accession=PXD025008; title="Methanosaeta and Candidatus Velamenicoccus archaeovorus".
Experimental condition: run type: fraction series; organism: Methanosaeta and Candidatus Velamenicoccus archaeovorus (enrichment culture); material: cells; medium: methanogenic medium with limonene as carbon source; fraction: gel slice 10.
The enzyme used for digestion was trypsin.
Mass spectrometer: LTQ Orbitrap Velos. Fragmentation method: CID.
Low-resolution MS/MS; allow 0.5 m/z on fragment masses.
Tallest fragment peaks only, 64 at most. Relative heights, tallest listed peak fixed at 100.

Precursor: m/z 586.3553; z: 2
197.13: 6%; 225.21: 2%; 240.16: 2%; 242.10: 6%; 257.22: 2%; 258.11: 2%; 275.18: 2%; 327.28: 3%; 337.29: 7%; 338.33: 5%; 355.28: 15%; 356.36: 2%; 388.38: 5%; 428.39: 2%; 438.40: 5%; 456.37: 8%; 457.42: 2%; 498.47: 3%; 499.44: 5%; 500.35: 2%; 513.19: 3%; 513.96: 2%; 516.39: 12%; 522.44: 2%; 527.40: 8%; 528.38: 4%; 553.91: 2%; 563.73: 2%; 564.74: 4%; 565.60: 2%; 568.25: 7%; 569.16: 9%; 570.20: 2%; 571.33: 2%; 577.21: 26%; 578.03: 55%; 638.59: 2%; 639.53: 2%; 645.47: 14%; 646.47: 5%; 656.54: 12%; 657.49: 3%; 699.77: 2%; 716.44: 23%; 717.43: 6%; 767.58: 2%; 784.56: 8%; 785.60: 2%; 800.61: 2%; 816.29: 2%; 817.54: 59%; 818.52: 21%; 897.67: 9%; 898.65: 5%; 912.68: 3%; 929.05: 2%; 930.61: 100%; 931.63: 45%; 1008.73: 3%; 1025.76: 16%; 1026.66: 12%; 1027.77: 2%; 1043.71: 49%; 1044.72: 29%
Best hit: KIITAEQLQK
How sure: 99%
Modified residues: none; Formula: C52H94N14O16; Theoretical neutral mass: 1170.6972 Da; Share of listed intensity explained: 78%; Bond coverage: 9 of 9; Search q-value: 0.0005; Neutral mass: 1170.696 Da; Order not shown by the fragments: none
Peak identities: 225.21 = b2-NH3; 327.28 = a3; 337.29 = b3-H2O; 355.28 = b3; 356.36 = b3 iso1; 388.38 = y3; 438.40 = b4-H2O; 456.37 = b4; 457.42 = b4 iso1; 498.47 = y4-H2O; 516.39 = y4; 522.44 = y9++; 527.40 = b5; 528.38 = b5 iso1; 577.21 = parent-H2O++; 638.59 = b6-H2O; 645.47 = y5; 646.47 = y5 iso1; 656.54 = b6; 657.49 = b6 iso1; 716.44 = y6; 717.43 = y6 iso1; 767.58 = b7-NH3; 784.56 = b7; 785.60 = b7 iso1; 817.54 = y7; 818.52 = y7 iso1; 897.67 = b8; 898.65 = b8 iso1; 912.68 = y8-H2O; 930.61 = y8; 931.63 = y8 iso1; 1008.73 = b9-NH3; 1025.76 = b9; 1043.71 = y9; 1044.72 = y9 iso1